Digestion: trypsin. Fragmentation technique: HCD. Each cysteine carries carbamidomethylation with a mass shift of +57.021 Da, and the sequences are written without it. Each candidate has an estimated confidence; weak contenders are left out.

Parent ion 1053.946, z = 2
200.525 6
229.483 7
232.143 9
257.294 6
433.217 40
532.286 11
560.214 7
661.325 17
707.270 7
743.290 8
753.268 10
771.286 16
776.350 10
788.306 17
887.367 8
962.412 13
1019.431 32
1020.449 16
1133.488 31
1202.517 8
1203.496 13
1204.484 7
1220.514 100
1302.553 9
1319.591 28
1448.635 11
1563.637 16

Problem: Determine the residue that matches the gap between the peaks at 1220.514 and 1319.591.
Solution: The residue matching the gap of 99.077 is valine (V), residue mass 99.068.

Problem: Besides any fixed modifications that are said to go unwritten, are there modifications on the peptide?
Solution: Negative.

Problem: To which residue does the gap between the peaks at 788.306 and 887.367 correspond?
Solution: The match is valine (V): gap 99.061, residue mass 99.068.

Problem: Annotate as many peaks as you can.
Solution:
  232.14 y2 +GR
  433.22 y4 +SN
  532.29 y5 +V
  661.33 y6 +E
  776.35 y7 +D
  962.41 y9 +GE
  1019.43 y10 +G
  1133.49 y11 +N
  1220.51 y12 +S
  1319.59 y13 +V
  1448.64 y14 +E
  1563.64 y15 +D
  788.31 b8
  887.37 b9 +V
  1202.52 y12-H2O
  1203.50 y12-NH3
  1302.55 y13-NH3
  771.29 b8-NH3

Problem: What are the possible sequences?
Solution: VSNGGEDEVSNGGEDEVSNGR
Chance of being right: 0.99
Competing matches: n/a